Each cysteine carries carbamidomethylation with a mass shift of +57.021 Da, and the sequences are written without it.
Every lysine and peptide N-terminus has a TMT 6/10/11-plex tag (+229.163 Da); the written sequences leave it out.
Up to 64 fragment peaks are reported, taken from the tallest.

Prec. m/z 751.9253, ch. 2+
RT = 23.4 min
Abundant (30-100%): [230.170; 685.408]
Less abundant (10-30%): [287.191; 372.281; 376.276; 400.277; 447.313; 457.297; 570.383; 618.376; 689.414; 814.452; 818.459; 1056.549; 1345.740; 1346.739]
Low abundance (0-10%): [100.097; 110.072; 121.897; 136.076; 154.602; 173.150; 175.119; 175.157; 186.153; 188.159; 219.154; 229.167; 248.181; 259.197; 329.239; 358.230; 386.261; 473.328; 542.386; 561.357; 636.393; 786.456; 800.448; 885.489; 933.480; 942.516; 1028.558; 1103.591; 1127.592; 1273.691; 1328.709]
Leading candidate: GLGLDEAGNAK
Match probability: 0.90
Formula: C59[13C]8H113N15[15N]2O21
Matched intensity: 77%
Bonds covered: 10 of 10
Source protein: RuvB-like 1 (ruvbl1, Q8AWW7)
Residues: 23-33
Organism: Danio rerio
Residues whose order the peaks leave open: none
Annotation:
mz,ion
230.170,whole tag
259.197,a1
287.191,b1
372.281,a2
376.276,y1
400.277,b2
447.313,y2
457.297,b3
542.386,a4
561.357,y3
570.383,b4
618.376,y4
685.408,b5
689.414,y5
786.456,a6
800.448,y6-H2O
814.452,b6
818.459,y6
885.489,b7
933.480,y7
942.516,b8
1028.558,y8-H2O
1056.549,b9
1103.591,y9
1127.592,b10

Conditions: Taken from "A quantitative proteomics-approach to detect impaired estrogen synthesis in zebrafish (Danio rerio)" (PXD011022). Taxonomy: Danio rerio. Sample conditions: material: testis; time: 21 days exposure. For digestion, trypsin was used. MS/MS acquired on Q Exactive.